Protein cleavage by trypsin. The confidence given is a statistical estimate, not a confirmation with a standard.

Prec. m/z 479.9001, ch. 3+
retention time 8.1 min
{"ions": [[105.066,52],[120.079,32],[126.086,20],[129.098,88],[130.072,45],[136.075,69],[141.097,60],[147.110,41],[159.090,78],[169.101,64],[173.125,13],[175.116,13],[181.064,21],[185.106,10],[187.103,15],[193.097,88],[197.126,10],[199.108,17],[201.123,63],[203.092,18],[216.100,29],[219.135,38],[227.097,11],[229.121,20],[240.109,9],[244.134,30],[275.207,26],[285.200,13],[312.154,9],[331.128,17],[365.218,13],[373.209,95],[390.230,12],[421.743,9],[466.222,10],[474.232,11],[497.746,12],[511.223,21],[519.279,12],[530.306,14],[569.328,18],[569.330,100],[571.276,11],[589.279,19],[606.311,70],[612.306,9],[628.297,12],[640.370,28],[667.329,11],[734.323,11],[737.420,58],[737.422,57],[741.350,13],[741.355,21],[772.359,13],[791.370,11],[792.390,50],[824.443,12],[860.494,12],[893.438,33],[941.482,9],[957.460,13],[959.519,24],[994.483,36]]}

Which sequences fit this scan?
SQDITTWSEDKK
How sure: 99%

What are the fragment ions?
159.090	imm W
216.100	b2
275.207	y2
331.128	b3
373.209	y3-NH3
390.230	y3
474.232	prec-NH3+++
497.746	y8++
519.279	y4
589.279	y5-NH3
606.311	y5
628.297	b6-H2O
667.329	y11-NH3++
792.390	y6
893.438	y7
994.483	y8

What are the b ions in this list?
b2 and b3.